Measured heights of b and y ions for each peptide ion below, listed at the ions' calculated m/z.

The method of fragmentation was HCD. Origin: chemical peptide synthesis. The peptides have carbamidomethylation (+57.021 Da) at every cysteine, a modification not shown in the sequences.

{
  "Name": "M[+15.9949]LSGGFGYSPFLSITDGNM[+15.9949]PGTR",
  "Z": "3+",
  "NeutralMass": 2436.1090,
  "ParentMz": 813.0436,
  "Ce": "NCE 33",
  "mass_to_charge": [175.119, 261.127, 348.159, 430.241, 609.270, 666.292, 748.341, 829.355, 863.368, 916.387, 964.415, 1077.499, 1160.508, 1164.531],
  "abundance": [67, 28, 13, 83, 13, 14, 34, 22, 36, 26, 100, 12, 13, 33],
  "ann": ["y1", "b2", "b3", "y4", "b6", "b7", "y7", "b8", "y8", "b9", "y9", "y10", "b11", "y11"]
}

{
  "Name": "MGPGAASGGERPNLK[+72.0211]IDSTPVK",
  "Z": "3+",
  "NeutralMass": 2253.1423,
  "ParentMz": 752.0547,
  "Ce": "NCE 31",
  "mass_to_charge": [147.113, 189.069, 246.181, 266.160, 343.143, 343.234, 414.181, 444.282, 485.218, 531.314, 534.748, 536.816, 646.341, 748.370, 759.425, 784.936, 804.912, 813.446, 841.957, 885.473, 920.992, 956.465, 956.510, 971.436, 985.021, 1033.547, 1062.058, 1283.721, 1495.732, 1608.816],
  "abundance": [38, 10, 3, 2, 14, 59, 12, 3, 25, 26, 2, 4, 8, 9, 7, 2, 5, 17, 47, 88, 100, 3, 25, 3, 70, 23, 27, 1, 1, 2],
  "ann": ["y1", "b2", "y2", "y5++", "b4", "y3", "b5", "y4", "b6", "y5", "b12++", "y9++", "y6", "b15++", "y7", "y13++", "b16++", "y14++", "y15++", "y16++", "y17++", "b19++", "y18++", "b11", "y19++", "y20++", "y21++", "y11", "b15", "b16"]
}

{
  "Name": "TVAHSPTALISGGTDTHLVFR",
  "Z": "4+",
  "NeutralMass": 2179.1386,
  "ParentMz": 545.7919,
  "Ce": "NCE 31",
  "mass_to_charge": [175.119, 201.123, 322.187, 336.203, 347.680, 368.193, 383.198, 386.727, 409.219, 421.256, 439.740, 444.240, 494.764, 496.251, 523.275, 534.340, 539.798, 551.786, 568.309, 587.304, 591.316, 593.304, 595.302, 647.344, 651.844, 669.350, 671.399, 694.352, 765.389, 772.446, 878.473, 887.473, 988.521, 990.518, 991.557, 1003.521, 1045.542, 1102.564, 1189.596],
  "abundance": [24, 11, 23, 7, 2, 2, 5, 13, 7, 22, 6, 9, 8, 24, 27, 22, 2, 51, 1, 3, 1, 1, 100, 1, 11, 16, 19, 5, 42, 17, 48, 12, 4, 1, 4, 1, 3, 5, 9],
  "ann": ["y1", "b2", "y2", "y5++", "b7++", "y10+++", "b8++", "y6++", "b4", "y3", "b9++", "y7++", "y8++", "b5", "y9++", "y4", "b11++", "y10++", "b12++", "b18+++", "y17+++", "b6", "y11++", "b14++", "y12++", "b20+++", "y5", "b7", "b8", "y6", "b9", "y7", "y8", "y19++", "b10", "b20++", "y9", "y10", "y11"]
}

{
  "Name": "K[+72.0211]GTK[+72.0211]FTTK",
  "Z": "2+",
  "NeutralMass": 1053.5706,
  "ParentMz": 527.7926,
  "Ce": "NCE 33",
  "mass_to_charge": [147.113, 248.160, 258.145, 359.193, 404.216, 427.735, 454.740, 496.277, 559.309, 706.377, 807.425, 854.462],
  "abundance": [87, 100, 6, 8, 5, 4, 5, 5, 10, 18, 23, 42],
  "ann": ["y1", "y2", "b2", "b3", "b6++", "y7++", "b7++", "y4", "b4", "b5", "b6", "y7"]
}

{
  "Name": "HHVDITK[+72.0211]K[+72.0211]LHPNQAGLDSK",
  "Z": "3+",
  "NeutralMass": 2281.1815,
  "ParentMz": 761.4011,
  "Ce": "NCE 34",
  "mass_to_charge": [147.113, 234.145, 275.125, 349.172, 374.194, 465.238, 489.220, 519.277, 590.309, 590.314, 602.305, 608.838, 690.367, 903.468, 910.974, 929.469, 955.005, 1004.539, 1025.029, 1066.528, 1103.584, 1179.612, 1216.668, 1353.727, 1379.728],
  "abundance": [30, 94, 100, 18, 6, 7, 10, 19, 16, 16, 11, 8, 6, 9, 11, 90, 14, 21, 13, 17, 22, 11, 33, 11, 8],
  "ann": ["y1", "y2", "b2", "y3", "b3", "y9++", "b4", "y5", "y11++", "y6", "b5", "b9++", "y12++", "b7", "b15++", "y9", "y16++", "y17++", "b17++", "y10", "b8", "y11", "b9", "b10", "y12"]
}

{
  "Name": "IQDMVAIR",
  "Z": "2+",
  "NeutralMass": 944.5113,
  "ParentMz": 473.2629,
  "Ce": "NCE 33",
  "mass_to_charge": [175.119, 242.150, 288.203, 357.177, 359.240, 416.721, 458.309, 589.349, 658.323, 704.376, 832.435],
  "abundance": [23, 12, 6, 8, 21, 1, 16, 36, 1, 100, 49],
  "ann": ["y1", "b2", "y2", "b3", "y3", "y7++", "y4", "y5", "b6", "y6", "y7"]
}

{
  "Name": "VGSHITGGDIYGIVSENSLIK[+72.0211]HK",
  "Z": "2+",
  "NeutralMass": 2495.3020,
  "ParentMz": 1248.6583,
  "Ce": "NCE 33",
  "mass_to_charge": [284.172, 381.188, 484.288, 494.272, 595.320, 597.372, 652.341, 710.456, 797.488, 824.390, 911.531, 937.474, 1040.573, 1100.537, 1127.605, 1157.559, 1226.674, 1270.643, 1369.711, 1396.779, 1559.843, 1672.927, 1901.997],
  "abundance": [49, 100, 69, 87, 32, 20, 19, 10, 17, 58, 14, 35, 10, 28, 47, 22, 38, 27, 21, 26, 27, 15, 19],
  "ann": ["y2", "b4", "y3", "b5", "b6", "y4", "b7", "y5", "y6", "b9", "y7", "b10", "y8", "b11", "y9", "b12", "y10", "b13", "b14", "y12", "y13", "y14", "y17"]
}

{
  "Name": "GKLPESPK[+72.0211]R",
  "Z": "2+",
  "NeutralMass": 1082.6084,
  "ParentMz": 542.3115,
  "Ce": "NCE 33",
  "mass_to_charge": [175.119, 186.124, 299.208, 393.211, 449.753, 455.256, 472.288, 559.320, 688.362, 785.415, 898.499],
  "abundance": [9, 31, 23, 19, 4, 2, 4, 14, 8, 100, 16],
  "ann": ["y1", "b2", "b3", "y6++", "y7++", "b8++", "y3", "y4", "y5", "y6", "y7"]
}

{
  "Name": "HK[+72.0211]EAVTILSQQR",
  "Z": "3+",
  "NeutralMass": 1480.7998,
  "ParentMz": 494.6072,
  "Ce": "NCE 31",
  "mass_to_charge": [175.119, 259.638, 269.635, 303.178, 316.180, 338.182, 369.693, 426.235, 431.236, 467.225, 518.268, 526.293, 538.262, 590.322, 631.352, 637.330, 738.378, 744.436, 845.484, 851.462],
  "abundance": [41, 2, 3, 18, 23, 18, 9, 4, 15, 12, 93, 2, 20, 15, 100, 30, 32, 27, 14, 12],
  "ann": ["y1", "y4++", "b4++", "y2", "y5++", "b2", "b6++", "b7++", "y3", "b3", "y4", "b9++", "b4", "b10++", "y5", "b5", "b6", "y6", "y7", "b7"]
}

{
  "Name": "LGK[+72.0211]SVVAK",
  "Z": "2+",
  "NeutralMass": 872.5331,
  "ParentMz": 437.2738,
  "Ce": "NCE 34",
  "mass_to_charge": [147.113, 171.113, 218.150, 317.218, 371.229, 416.287, 503.319, 703.435, 760.456],
  "abundance": [73, 14, 51, 48, 21, 9, 43, 24, 100],
  "ann": ["y1", "b2", "y2", "y3", "b3", "y4", "y5", "y6", "y7"]
}

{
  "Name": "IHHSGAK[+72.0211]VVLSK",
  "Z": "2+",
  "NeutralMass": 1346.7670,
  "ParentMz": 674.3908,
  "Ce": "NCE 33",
  "mass_to_charge": [147.113, 234.145, 251.150, 347.229, 388.209, 402.212, 446.297, 451.746, 549.319, 617.849, 803.416, 873.540, 902.484, 960.572, 1001.553, 1097.631],
  "abundance": [48, 35, 100, 29, 45, 20, 17, 29, 67, 45, 22, 35, 29, 56, 29, 80],
  "ann": ["y1", "y2", "b2", "y3", "b3", "b7++", "y4", "b8++", "y10++", "y11++", "b7", "y8", "b8", "y9", "b9", "y10"]
}

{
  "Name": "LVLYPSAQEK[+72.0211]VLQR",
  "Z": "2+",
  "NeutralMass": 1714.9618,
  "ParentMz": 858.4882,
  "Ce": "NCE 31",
  "mass_to_charge": [175.119, 213.160, 303.178, 326.244, 416.262, 486.777, 489.307, 515.330, 565.812, 601.327, 614.338, 695.870, 715.446, 752.412, 844.489, 872.488, 972.547, 1001.530, 1043.584, 1130.616, 1227.669, 1390.733, 1503.817, 1602.885],
  "abundance": [8, 99, 5, 52, 10, 1, 3, 4, 1, 1, 44, 10, 8, 1, 9, 1, 9, 5, 9, 14, 100, 9, 4, 1],
  "ann": ["y1", "b2", "y2", "b3", "y3", "y7++", "b4", "y4", "y9++", "b10++", "y10++", "y11++", "y5", "y12++", "y6", "b8", "y7", "b9", "y8", "y9", "y10", "y11", "y12", "y13"]
}

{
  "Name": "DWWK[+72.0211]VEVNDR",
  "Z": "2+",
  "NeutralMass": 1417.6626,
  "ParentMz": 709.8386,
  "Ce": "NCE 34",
  "mass_to_charge": [175.119, 290.146, 302.114, 404.189, 488.193, 503.257, 559.285, 632.300, 688.309, 731.368, 916.420, 931.484, 1117.564],
  "abundance": [38, 4, 38, 13, 7, 27, 3, 58, 5, 100, 1, 85, 44],
  "ann": ["y1", "y2", "b2", "y3", "b3", "y4", "y8++", "y5", "b4", "y6", "b6", "y7", "y8"]
}

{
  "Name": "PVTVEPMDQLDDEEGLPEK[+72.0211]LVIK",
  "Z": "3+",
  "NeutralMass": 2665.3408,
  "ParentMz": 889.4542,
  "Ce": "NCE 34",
  "mass_to_charge": [147.113, 197.128, 260.197, 298.176, 359.265, 397.245, 449.784, 472.349, 526.287, 623.340, 672.465, 754.380, 801.508, 869.407, 898.561, 997.466, 1011.645, 1068.666, 1110.550, 1197.709, 1225.577, 1326.751, 1340.604, 1441.778, 1655.710],
  "abundance": [12, 10, 11, 13, 7, 12, 36, 9, 36, 3, 12, 7, 5, 7, 100, 10, 4, 18, 4, 6, 3, 2, 4, 2, 2],
  "ann": ["y1", "b2", "y2", "b3", "y3", "b4", "y7++", "y4", "b5", "b6", "y5", "b7", "y6", "b8", "y7", "b9", "y8", "y9", "b10", "y10", "b11", "y11", "b12", "y12", "b15"]
}